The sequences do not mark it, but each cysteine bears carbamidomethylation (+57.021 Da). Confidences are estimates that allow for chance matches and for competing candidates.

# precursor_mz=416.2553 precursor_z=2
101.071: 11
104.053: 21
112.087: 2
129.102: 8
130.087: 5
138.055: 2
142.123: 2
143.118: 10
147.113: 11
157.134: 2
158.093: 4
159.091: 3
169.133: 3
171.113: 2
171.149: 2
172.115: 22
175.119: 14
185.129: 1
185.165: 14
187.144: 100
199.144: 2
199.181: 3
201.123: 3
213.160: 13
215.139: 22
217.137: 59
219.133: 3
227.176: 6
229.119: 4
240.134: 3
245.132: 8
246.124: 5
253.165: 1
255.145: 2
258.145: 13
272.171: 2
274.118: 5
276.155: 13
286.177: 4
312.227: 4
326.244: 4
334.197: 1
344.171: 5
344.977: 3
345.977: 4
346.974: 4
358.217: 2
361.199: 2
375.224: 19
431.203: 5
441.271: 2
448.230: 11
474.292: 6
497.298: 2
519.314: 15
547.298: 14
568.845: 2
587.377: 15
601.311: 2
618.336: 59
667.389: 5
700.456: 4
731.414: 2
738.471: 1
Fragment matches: imm. M at 104.053, y_1-H2O at 129.102, y_1-NH3 at 130.087, y_1 at 147.113, a_2 at 217.137, b_2 at 245.132, y_2-H2O at 258.145, y_2 at 276.155, int(LVV) at 312.227, int(ILV) at 326.244, b_3 at 358.217, y_3 at 375.224, int(LVVE) at 441.271, y_4 at 474.292, y_5 at 587.377, b_6-H2O at 667.389, y_6 at 700.456
Hits:
  MILVVEK (0.99)
Molecular formula: C38H70N8O10S
Calculated mass: 830.4936 Da
Precursor error: +3.0 ppm
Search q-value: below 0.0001
Likely co-fragmented peptide: TLAVSWR, charge 2, m/z 416.74; its peaks: y_1 at 175.119, b_2 at 215.139, b_3 at 286.177, y_2 at 361.199, y_3 at 448.230, y_4 at 547.298, y_5 at 618.336

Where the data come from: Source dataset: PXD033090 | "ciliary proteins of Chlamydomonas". Species: Chlamydomonas reinhardtii. Sample details: strain: 21gr (CC-1690, mt+); genotype: wild type; material: cilia. The digesting enzyme was trypsin. Instrument = Q Exactive HF; fragmentation = HCD.